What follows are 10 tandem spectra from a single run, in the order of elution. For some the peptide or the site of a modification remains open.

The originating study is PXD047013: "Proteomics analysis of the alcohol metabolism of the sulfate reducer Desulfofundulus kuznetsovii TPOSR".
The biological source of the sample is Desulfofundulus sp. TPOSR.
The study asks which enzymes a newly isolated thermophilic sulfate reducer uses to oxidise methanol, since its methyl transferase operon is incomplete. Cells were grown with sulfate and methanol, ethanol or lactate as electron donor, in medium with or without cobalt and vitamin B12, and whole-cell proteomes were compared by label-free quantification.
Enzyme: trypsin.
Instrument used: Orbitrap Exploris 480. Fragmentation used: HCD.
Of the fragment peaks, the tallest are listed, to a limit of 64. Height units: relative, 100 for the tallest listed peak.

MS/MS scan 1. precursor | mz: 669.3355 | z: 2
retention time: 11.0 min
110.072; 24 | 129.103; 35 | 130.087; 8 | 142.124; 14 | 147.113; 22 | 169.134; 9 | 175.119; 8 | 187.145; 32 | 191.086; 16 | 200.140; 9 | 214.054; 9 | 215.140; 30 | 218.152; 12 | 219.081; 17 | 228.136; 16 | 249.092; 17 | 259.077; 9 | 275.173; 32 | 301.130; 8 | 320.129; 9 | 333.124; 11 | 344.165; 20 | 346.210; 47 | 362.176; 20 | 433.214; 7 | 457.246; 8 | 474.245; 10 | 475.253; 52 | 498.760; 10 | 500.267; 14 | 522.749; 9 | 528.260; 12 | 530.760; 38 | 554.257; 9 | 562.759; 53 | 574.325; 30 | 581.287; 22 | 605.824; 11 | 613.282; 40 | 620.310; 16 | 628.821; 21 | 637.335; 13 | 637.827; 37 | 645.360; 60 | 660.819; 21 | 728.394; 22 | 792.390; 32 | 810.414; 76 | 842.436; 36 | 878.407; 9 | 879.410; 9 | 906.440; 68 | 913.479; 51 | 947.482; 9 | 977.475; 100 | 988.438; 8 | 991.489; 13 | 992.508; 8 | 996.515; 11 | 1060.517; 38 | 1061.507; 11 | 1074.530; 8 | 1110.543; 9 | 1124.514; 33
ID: VQYHPEASPGPR (prob. 55%)
Peak assignments:
| m/z | ion |
|---|---|
| 810.41 | y8 |
| 792.39 | y8-H2O |
| 110.07 | imm(H) |
| 660.82 | precursor-NH3^2 |
| 228.14 | b2 |
| 500.27 | a4 |
| 991.49 | b9-H2O |
| 528.26 | b4 |
| 474.25 | y9^2 |
| 947.48 | y9 |
| 200.14 | a2 |
| 1110.54 | y10 |
| 175.12 | y1 |

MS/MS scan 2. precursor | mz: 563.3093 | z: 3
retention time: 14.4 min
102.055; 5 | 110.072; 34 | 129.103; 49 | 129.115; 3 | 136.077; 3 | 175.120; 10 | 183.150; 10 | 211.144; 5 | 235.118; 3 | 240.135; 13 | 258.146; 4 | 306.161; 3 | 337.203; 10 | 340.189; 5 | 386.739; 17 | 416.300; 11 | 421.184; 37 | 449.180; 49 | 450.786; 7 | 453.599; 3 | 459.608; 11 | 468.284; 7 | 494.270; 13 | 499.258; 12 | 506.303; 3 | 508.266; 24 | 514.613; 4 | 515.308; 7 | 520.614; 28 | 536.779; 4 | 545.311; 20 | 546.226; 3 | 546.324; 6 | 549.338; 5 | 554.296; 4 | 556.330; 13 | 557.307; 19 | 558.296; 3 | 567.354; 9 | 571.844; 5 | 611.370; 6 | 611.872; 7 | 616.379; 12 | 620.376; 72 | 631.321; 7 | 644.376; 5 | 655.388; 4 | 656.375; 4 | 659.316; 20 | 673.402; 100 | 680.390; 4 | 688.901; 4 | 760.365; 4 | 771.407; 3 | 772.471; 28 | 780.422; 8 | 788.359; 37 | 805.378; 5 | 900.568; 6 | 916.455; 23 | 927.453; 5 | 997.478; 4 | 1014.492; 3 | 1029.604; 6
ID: [-18.0106]-EAEHPIEKVGAELRK (prob. 75%)
Peak assignments:
| m/z | ion |
|---|---|
| 673.40 | y6 |
| 620.38 | y11^2 |
| 449.18 | b4 |
| 129.10 | y1-H2O |
| 421.18 | a4 |
| 788.36 | b7 |
| 110.07 | imm(H) |
| 772.47 | y7 |
| 508.27 | b9^2 |
| 916.46 | b8 |
| 659.32 | b6 |
| 557.31 | precursor-H2O^3 |
| 386.74 | y7^2 |
| 240.14 | internal EK-H2O |
| 499.26 | b9-H2O^2 |
| 616.38 | y5 |
| 416.30 | y3 |
| 459.61 | y12^3 |
| 337.20 | y6^2 |
| 183.15 | internal PI-CO |
| 567.35 | internal PIEKV |
| 611.87 | y11-H2O^2+i |
| 515.31 | y9^2 |
| 468.28 | internal PIEK |
| 450.79 | y8^2 |
| 631.32 | a6 |
| 900.57 | y8 |
| 611.37 | y11-H2O^2 |
| 1029.60 | y9 |
| 340.19 | internal PIE |
| 102.06 | imm(E) |
| 571.84 | y10^2 |
| 211.14 | internal PI |
| 688.90 | y12^2 |
| 656.38 | y6-NH3 |
| 655.39 | y6-H2O |
| 680.39 | y12-NH3^2 |
| 760.37 | a7 |
| 258.15 | internal EK |
| 536.78 | b10^2 |
| 235.12 | internal HP |
| 506.30 | y9-H2O^2 |
| 771.41 | b14^2 |
| 129.12 | imm(R) |

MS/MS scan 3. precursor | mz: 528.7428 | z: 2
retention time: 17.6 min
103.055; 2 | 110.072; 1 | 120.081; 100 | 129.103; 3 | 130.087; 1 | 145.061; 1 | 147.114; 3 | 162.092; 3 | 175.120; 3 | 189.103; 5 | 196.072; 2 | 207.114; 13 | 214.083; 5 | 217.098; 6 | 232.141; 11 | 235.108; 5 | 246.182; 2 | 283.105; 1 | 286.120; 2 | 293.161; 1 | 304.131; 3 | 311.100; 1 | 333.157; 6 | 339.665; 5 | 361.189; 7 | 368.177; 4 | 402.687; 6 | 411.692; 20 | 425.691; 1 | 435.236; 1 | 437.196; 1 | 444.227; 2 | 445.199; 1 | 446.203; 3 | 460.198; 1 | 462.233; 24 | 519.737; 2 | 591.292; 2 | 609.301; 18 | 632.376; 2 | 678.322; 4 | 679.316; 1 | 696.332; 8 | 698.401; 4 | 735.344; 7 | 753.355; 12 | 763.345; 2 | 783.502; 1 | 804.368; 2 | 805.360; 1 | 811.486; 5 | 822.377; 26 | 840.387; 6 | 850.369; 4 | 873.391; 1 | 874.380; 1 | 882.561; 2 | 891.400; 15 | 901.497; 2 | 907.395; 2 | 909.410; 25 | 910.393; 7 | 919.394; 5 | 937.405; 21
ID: FSS[-18.0106]GSFTEGR (prob. 90%)
Peak assignments:
| m/z | ion |
|---|---|
| 120.08 | imm(F) |
| 822.38 | y8 |
| 909.41 | y9 |
| 462.23 | y4 |
| 411.69 | y8^2 |
| 609.30 | y5 |
| 891.40 | y9-H2O |
| 207.11 | a2 |
| 753.36 | y7 |
| 232.14 | y2 |
| 696.33 | y6 |
| 735.34 | y7-H2O |
| 217.10 | b2-H2O |
| 402.69 | y8-H2O^2 |
| 214.08 | internal SS[-18.0106]G |
| 235.11 | b2 |
| 339.67 | y6-H2O^2 |
| 368.18 | y7-H2O^2 |
| 678.32 | y6-H2O |
| 175.12 | y1 |
| 304.13 | b3 |
| 446.20 | y9-H2O^2 |
| 286.12 | b3-H2O |
| 591.29 | y5-H2O |
| 196.07 | internal SS[-18.0106]G-H2O |
| 804.37 | y8-H2O |
| 519.74 | precursor-H2O^2 |
| 145.06 | internal GS |

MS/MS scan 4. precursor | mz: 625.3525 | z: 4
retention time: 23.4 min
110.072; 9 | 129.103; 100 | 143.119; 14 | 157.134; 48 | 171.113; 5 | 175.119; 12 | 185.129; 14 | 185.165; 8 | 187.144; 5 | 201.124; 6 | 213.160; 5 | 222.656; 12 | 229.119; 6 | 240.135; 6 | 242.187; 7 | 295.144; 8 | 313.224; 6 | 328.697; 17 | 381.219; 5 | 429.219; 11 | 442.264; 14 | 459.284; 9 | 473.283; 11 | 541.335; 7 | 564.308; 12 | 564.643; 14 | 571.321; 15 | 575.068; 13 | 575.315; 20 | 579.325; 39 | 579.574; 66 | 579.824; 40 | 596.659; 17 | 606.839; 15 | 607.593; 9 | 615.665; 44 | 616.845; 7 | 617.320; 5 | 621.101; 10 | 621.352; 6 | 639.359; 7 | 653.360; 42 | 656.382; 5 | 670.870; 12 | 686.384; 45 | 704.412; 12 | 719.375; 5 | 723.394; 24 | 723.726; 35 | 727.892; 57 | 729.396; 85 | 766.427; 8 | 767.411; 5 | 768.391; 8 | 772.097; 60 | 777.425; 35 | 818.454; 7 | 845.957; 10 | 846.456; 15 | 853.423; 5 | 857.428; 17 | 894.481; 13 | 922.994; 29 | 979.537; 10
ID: SLKEVLGGHVHQAGSLVEPDRLR at M+1 (prob. 90%)
Peak assignments:
| m/z | ion |
|---|---|
| 579.82 | b11^2+i |
| 579.33 | b11^2 |
| 723.73 | y20^3 |
| 575.32 | y21^4+i |
| 328.70 | y5^2 |
| 606.84 | y11^2 |
| 571.32 | y10^2 |
| 575.07 | y21^4 |
| 222.66 | y3^2 |
| 175.12 | y1 |
| 670.87 | y12^2 |
| 110.07 | imm(H) |
| 766.43 | y21^3 |
| 639.36 | y5-NH3 |
| 201.12 | b2 |
| 767.41 | y6-H2O |
| 656.38 | y5 |
| 381.22 | y10^3 |

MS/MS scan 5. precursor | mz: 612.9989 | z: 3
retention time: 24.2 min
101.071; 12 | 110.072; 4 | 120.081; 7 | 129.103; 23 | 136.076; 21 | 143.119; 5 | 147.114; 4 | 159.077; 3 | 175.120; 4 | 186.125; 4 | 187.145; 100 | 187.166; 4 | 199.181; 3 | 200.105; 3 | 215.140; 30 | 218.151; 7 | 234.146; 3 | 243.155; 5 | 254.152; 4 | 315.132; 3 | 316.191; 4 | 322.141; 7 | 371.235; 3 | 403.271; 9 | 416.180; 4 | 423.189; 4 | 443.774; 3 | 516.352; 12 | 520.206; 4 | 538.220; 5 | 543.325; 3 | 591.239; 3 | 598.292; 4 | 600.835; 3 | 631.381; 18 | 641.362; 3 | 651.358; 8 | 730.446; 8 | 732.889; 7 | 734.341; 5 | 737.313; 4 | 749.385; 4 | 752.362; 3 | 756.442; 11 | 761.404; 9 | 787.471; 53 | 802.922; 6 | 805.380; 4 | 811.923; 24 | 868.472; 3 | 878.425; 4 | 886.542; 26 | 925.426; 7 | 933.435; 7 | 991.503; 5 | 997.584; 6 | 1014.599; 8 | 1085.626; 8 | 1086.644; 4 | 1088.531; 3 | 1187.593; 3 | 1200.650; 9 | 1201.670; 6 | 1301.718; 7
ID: none found

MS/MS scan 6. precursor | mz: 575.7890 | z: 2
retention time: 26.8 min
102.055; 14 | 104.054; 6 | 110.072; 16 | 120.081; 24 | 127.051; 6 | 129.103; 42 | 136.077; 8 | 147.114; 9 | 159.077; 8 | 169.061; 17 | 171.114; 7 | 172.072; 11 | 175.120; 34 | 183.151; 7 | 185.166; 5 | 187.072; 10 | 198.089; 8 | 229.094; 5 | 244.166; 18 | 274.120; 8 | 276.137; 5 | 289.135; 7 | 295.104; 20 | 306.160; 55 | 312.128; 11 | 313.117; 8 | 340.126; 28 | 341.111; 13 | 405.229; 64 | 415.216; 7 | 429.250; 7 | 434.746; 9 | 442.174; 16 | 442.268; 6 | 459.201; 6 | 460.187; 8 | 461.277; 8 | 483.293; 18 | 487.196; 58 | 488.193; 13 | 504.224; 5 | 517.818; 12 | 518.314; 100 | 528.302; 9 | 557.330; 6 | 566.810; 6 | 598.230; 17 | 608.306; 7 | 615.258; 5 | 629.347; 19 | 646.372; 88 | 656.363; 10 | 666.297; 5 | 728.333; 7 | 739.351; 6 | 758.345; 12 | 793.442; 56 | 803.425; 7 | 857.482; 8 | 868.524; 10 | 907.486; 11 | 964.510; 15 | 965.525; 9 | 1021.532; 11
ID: EGGNFQLVMR (prob. 99%)
Peak assignments:
| m/z | ion |
|---|---|
| 518.31 | y4 |
| 646.37 | y5 |
| 405.23 | y3 |
| 487.20 | b5-H2O |
| 793.44 | y6 |
| 306.16 | y2 |
| 175.12 | y1 |
| 340.13 | b4-H2O |
| 120.08 | imm(F) |
| 629.35 | y5-NH3 |
| 169.06 | b2-H2O |
| 964.51 | y8 |
| 102.06 | a1 |
| 341.11 | b4-NH3 |
| 907.49 | y7 |
| 1021.53 | y9 |
| 172.07 | internal GN |
| 187.07 | b2 |
| 159.08 | a2 |
| 728.33 | b7-H2O |
| 289.14 | y2-NH3 |
| 104.05 | imm(M) |
| 276.14 | internal FQ |
| 615.26 | b6-H2O |
| 229.09 | internal GGN |

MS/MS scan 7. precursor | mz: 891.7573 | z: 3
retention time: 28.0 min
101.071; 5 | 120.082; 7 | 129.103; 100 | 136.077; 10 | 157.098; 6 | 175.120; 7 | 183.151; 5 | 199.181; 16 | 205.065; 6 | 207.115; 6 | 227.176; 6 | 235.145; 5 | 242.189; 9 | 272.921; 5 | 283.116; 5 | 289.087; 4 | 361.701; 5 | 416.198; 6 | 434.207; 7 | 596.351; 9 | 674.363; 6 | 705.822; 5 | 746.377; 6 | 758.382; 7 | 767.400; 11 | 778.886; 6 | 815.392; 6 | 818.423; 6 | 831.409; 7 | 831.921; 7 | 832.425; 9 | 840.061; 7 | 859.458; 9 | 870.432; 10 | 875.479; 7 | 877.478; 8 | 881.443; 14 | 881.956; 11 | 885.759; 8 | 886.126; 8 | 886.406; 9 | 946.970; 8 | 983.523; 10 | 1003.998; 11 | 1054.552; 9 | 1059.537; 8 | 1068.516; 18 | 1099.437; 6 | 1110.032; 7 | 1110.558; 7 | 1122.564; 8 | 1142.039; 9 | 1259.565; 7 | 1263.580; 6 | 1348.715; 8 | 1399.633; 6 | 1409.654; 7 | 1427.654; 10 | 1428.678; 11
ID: unknown

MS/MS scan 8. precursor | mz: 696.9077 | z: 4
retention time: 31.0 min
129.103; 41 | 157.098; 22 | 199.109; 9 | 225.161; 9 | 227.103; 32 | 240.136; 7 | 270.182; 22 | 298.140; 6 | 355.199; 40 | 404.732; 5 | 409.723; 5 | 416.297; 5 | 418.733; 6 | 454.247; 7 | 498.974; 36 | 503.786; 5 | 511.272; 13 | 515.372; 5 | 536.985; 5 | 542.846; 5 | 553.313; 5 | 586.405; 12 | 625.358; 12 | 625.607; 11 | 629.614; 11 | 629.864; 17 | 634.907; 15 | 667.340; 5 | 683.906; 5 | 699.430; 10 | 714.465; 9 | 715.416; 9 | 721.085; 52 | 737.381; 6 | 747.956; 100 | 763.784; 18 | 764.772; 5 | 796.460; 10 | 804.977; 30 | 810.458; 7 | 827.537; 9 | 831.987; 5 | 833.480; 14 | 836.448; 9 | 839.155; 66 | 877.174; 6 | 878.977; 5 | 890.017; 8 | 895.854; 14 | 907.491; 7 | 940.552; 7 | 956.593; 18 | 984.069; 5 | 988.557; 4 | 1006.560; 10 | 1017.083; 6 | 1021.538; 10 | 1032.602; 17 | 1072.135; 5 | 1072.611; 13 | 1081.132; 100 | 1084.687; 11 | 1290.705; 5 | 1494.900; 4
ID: unknown

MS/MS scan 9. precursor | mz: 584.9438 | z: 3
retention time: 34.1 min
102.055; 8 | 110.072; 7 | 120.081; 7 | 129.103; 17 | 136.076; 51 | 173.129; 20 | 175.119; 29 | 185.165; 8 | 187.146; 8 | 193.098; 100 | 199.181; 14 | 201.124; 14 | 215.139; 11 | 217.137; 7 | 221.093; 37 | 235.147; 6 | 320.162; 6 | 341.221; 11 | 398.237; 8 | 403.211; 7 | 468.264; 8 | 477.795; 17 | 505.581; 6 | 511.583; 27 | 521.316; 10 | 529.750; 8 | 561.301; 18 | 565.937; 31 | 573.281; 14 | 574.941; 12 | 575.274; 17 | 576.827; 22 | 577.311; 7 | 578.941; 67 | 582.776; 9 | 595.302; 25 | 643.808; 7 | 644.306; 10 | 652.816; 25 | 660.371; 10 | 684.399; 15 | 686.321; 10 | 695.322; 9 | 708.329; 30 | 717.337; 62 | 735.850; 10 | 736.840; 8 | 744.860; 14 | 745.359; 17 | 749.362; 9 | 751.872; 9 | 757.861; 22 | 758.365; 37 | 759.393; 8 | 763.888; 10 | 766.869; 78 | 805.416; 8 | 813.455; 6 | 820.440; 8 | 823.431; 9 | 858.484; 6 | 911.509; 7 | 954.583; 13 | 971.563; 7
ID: GYVEDLSKYVGETVR plus a calcium ion in place of two protons (+37.947 Da), site not determined (prob. 90%)
Peak assignments:
| m/z | ion |
|---|---|
| 193.10 | a2 |
| 766.87 | y13^2 |
| 578.94 | precursor-H2O^3 |
| 717.34 | y12^2 |
| 136.08 | imm(Y) |
| 221.09 | b2 |
| 758.37 | y13-NH3^2 |
| 565.94 | y14^3 |
| 708.33 | y12-H2O^2 |
| 175.12 | y1 |
| 511.58 | y13^3 |
| 652.82 | y11^2 |
| 757.86 | y13-H2O^2 |
| 173.13 | internal LS-CO |
| 561.30 | y5 |
| 201.12 | internal LS |
| 660.37 | y6 |
| 644.31 | y11-NH3^2 |
| 823.43 | y7 |
| 102.06 | imm(E) |
| 805.42 | y7-H2O |
| 643.81 | y11-H2O^2 |
| 403.21 | y7-H2O^2 |
| 320.16 | b3 |

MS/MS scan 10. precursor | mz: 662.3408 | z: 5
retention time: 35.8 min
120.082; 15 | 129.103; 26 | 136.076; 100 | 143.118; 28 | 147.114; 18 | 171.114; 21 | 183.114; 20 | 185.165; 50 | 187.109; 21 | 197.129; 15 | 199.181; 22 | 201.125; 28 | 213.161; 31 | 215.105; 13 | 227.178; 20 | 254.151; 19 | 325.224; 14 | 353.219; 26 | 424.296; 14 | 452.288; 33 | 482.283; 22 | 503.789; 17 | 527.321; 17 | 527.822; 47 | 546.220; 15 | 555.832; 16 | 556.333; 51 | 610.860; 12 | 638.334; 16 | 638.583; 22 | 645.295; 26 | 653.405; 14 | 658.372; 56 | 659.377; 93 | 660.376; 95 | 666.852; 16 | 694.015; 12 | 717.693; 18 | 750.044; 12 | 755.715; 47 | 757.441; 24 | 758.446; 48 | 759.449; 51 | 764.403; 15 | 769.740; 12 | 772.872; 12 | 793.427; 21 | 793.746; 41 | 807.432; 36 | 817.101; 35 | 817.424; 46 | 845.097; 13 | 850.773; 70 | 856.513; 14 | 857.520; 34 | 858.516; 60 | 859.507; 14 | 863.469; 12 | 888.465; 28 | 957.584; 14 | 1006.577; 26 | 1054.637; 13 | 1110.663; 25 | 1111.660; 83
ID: D[-18.0106]LGYDVITAINATHDRTHYYPGHDNLLIK (prob. 15%) or DLGYD[-18.0106]VITAINATHDRTHYYPGHDNLLIK (prob. 15%)
The doubt is over which residue is modified.
Peak assignments, taking the likeliest candidate:
| m/z | ion |
|---|---|
| 136.08 | imm(Y) |
| 850.77 | y22^3 |
| 755.72 | y19^3 |
| 888.47 | y23^3 |
| 1006.58 | y9 |
| 645.30 | b6 |
| 129.10 | y1-H2O |
| 183.11 | a2 |
| 717.69 | y18^3 |
| 147.11 | y1 |
| 503.79 | y9^2 |
| 666.85 | y11^2 |
| 546.22 | b5 |
| 694.02 | y17^3 |